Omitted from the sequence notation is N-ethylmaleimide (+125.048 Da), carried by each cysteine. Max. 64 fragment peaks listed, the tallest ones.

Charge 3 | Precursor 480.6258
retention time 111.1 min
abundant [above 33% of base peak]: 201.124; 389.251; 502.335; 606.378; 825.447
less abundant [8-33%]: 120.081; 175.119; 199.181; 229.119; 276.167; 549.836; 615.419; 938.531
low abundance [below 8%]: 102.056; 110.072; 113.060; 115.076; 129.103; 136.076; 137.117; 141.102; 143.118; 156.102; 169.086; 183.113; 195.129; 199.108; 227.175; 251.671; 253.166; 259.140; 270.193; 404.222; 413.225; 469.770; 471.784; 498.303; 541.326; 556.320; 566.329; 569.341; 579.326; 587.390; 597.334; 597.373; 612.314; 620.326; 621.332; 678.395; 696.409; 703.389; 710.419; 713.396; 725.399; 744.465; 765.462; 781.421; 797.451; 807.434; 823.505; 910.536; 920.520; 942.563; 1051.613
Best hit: DLLRPTQ[Deamidated]LIITR 99%
Mods: deamidation on Q7
Share of listed intensity explained: 84%
Bonds covered: 9 of 11
From protein: Regulator of chromosome condensation (Rcc1, P25171)
Measured neutral mass: 1438.856 Da
Residues whose order the peaks leave open: D1-L2, P5-T6
Ions assigned: y10^2+ 606.378 | a2 201.124 | y3 389.251 | y4 502.335 | b7 825.447 | b8 938.531 | y9^2+ 549.836 | y5 615.419 | b2 229.119 | y2 276.167 | y1 175.119 | internal LL-28 199.181 | y10-18^2+ 597.373 | y8 942.563 | y4^2+ 251.671 | internal LL 227.175 | y2-17 259.140 | b4 498.303 | a7 797.451 | internal LR 270.193 | b8^2+ 469.770 | a8 910.536 | b7-18^2+ 404.222 | b9 1051.613 | b6 696.409 | b7^2+ 413.225 | b7-18 807.434 | y8^2+ 471.784 | y6 744.465 | b6-18 678.395 | y9-17^2+ 541.326 | b8-18 920.520 | y3^2+ 195.129 | internal PT 199.108

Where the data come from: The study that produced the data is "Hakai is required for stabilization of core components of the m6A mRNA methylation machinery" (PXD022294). Source species: Drosophila melanogaster. Experimental condition: strain: S2R+; material: cells; silac mix: Hakai knockdown (heavy) vs lacZ control knockdown (light), forward. Protease: trypsin. Fragment spectra were generated by HCD and measured on Q Exactive Plus.